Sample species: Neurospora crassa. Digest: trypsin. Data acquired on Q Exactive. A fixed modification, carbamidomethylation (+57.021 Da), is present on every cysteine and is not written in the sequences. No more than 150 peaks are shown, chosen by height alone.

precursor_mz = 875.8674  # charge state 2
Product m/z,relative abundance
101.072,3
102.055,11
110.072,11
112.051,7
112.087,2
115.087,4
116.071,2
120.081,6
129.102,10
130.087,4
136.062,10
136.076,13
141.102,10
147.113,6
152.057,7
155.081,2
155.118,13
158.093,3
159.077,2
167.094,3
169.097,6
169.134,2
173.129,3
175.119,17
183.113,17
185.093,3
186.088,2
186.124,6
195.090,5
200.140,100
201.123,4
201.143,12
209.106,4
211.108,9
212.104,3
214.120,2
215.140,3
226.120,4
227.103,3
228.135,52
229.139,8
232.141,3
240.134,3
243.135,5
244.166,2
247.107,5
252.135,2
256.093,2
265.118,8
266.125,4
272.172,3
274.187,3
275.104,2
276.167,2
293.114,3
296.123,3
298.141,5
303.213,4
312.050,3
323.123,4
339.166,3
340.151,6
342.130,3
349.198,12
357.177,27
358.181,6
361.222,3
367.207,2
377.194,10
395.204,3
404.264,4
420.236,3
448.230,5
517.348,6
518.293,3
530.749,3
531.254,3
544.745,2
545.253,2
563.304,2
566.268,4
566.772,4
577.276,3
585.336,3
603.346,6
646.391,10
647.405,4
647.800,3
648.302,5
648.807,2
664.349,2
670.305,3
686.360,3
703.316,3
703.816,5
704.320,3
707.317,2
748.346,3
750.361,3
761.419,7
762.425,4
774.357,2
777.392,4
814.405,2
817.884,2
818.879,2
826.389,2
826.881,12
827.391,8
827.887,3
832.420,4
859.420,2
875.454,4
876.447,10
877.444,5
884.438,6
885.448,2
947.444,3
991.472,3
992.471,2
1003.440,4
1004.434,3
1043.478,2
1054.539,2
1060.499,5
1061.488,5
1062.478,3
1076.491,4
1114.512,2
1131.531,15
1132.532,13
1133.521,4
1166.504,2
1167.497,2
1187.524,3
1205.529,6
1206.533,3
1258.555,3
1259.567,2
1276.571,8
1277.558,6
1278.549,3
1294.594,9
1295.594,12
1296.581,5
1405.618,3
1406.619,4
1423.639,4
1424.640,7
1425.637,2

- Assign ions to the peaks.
  102.06 = immonium E, 110.07 = immonium H, 112.09 = immonium R-NH3, 158.09 = y1-NH3+, 175.12 = y1+, 183.11 = b2-H3PO4+, 240.13 = b3-H3PO4+, 274.19 = y2+, 361.22 = y3+, 377.19 = b4-H3PO4+, 448.23 = b5-H3PO4+, 577.28 = b6-H3PO4+, 585.34 = y5-H2O+, 603.35 = y5+, 707.32 = y12++, 814.41 = y7-H2O+, 826.88 = p-H3PO4++, 832.42 = y7+, 947.44 = y8+, 1076.49 = y9+, 1187.52 = y10-H2O+, 1205.53 = y10+, 1206.53 = y10+ iso1, 1258.56 = y11-H2O+, 1259.57 = y11-H2O+ iso1, 1276.57 = y11+

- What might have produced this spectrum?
  S(+79.97)IGHAEEDNDLESVR, 99%

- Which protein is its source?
  Uncharacterized protein (NCU04622, Q1K641), residues 70 to 84.

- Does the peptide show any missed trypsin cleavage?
  It has none.